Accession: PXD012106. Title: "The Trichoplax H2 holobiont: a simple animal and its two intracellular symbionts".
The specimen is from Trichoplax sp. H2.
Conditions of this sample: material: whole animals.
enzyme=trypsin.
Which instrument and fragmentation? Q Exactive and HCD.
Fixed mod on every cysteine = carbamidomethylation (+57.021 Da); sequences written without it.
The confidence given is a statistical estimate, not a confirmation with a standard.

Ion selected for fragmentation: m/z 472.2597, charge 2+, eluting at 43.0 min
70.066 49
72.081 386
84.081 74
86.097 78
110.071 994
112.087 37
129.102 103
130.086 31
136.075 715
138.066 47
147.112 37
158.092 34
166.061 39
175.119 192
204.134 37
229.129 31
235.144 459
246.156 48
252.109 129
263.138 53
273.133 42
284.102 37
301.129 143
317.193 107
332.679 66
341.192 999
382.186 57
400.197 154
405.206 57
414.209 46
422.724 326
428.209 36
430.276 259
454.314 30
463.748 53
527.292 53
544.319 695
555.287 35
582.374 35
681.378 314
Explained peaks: y1 (175.12), y2 (246.16), y3 (317.19), y4 (430.28), y5 (544.32), y6 (681.38), y6^2 (341.19), y7^2 (422.72), b2 (263.14), b3 (400.20), y1-NH3 (158.09), y2-NH3 (229.13), y5-NH3 (527.29), y6-NH3^2 (332.68), y7-NH3^2 (414.21), b3-H2O (382.19), a2 (235.14), precursor-NH3^2 (463.75), int. HN (252.11), int. YH-CO (273.13), int. YH (301.13), immonium V (72.08), immonium L/I (86.10), immonium H (110.07), immonium R-NH3 (112.09), immonium Y (136.08)
Candidates, best first:
1. VYHNLAAR	0.99
Monoisotopic mass: 942.5035 Da; Source protein: Expressed protein (TRIADDRAFT_64281, B3S8E4); Position in protein: 165-172; Precursor neutral mass: 942.505 Da